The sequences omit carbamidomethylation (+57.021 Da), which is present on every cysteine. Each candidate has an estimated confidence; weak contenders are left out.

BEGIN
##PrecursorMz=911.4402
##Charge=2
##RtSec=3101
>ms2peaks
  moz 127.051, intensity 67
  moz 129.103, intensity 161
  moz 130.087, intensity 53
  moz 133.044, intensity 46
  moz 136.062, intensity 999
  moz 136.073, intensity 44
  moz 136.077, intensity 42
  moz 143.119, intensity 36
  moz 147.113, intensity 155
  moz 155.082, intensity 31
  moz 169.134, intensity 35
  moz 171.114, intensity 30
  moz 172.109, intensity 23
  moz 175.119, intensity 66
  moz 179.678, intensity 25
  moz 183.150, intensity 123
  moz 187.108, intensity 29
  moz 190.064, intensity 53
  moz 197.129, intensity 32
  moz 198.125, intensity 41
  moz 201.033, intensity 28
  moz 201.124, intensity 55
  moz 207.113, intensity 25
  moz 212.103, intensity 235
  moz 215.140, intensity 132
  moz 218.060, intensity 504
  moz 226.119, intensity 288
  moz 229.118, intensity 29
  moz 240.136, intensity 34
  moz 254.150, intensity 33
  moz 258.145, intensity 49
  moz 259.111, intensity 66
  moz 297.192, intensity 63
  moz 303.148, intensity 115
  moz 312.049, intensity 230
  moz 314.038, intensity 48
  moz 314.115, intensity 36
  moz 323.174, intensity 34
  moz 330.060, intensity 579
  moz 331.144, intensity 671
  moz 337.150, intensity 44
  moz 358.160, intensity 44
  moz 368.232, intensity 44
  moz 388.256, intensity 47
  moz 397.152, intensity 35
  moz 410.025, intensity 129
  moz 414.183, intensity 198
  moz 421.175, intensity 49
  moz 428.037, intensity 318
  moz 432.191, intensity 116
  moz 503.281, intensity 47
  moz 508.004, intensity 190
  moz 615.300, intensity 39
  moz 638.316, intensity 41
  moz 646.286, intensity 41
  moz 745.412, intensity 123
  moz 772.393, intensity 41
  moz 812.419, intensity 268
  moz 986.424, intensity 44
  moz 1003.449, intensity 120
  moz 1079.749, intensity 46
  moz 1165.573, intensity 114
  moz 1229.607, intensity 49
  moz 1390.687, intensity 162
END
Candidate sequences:
1. CGLTPQYEQLEDLQK (high)
Modifications: only the fixed ones | Elemental formula: C78H124N20O28S | Precursor mass error: +2.4 ppm | Explained intensity: 37% | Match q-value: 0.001 | Precursor neutral mass: 1820.866 Da
Annotation:
| m/z | ion |
|---|---|
| 129.103 | y1-H2O |
| 130.087 | y1-NH3 |
| 133.044 | a1 |
| 136.077 | imm(Y) |
| 147.113 | y1 |
| 190.064 | a2 |
| 218.060 | b2 |
| 258.145 | y2-NH3 |
| 303.148 | a3 |
| 331.144 | b3 |
| 358.160 | internal LED |
| 388.256 | y3 |
| 414.183 | b4-H2O |
| 421.175 | internal QYE |
| 432.191 | b4 |
| 503.281 | y4 |
| 615.300 | y5-NH3 |
| 638.316 | y10-H2O^2+ |
| 646.286 | internal PQYEQ |
| 745.412 | y6 |
| 1165.573 | y9 |
| 1390.687 | y11 |

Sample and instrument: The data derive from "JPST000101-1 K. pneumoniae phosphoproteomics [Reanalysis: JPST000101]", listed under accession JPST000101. Taxon: Klebsiella pneumoniae. Conditions of this sample: extract: phosphopeptide enrichment. Digestion: trypsin. These spectra were measured on TripleTOF 5600.